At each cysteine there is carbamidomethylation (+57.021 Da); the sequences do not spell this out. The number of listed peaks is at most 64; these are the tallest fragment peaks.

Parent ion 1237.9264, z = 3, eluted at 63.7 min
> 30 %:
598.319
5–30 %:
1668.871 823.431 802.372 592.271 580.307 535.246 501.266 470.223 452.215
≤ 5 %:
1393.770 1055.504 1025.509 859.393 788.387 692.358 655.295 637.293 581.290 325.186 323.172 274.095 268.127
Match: TGDAGPVGPP[Oxidation]GP[Oxidation]P[Oxidation]GPP[Oxidation]GPPGPPSAGFDFSFLPQPPQEK [10%] or TGDAGPVGP[Oxidation]P[Oxidation]GPP[Oxidation]GPP[Oxidation]GPPGPPSAGFDFSFLPQPPQEK [10%] or TGDAGPVGPP[Oxidation]GP[Oxidation]P[Oxidation]GPPGPP[Oxidation]GPPSAGFDFSFLPQPPQEK [10%] or TGDAGPVGP[Oxidation]P[Oxidation]GPP[Oxidation]GPPGPP[Oxidation]GPPSAGFDFSFLPQPPQEK [10%]
Positional isomers that this scan does not fully resolve.
Peak labels under the best match:
y5	598.319
y7	823.431
y4	501.266
y5-18	580.307
internal PPQE	452.215
y5-17	581.290
b8	655.295
b8-18	637.293
internal PQP	323.172
internal AGPV	325.186
internal GPP[Oxidation]	268.127

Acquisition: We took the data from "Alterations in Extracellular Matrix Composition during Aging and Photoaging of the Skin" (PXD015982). Species sampled: Homo sapiens. The study examines how intrinsic aging and photoaging change the proteomic composition of the human dermal extracellular matrix. Skin from six donors in two groups (likely young and aged) was sampled at the hip, the inner arm (sun-protected) and the forearm (sun-exposed). Each sample was split into sequential cellular, soluble ECM and insoluble ECM fractions, which were analysed separately. Proteins were proteolysed with trypsin. Spectra from LTQ Orbitrap Velos.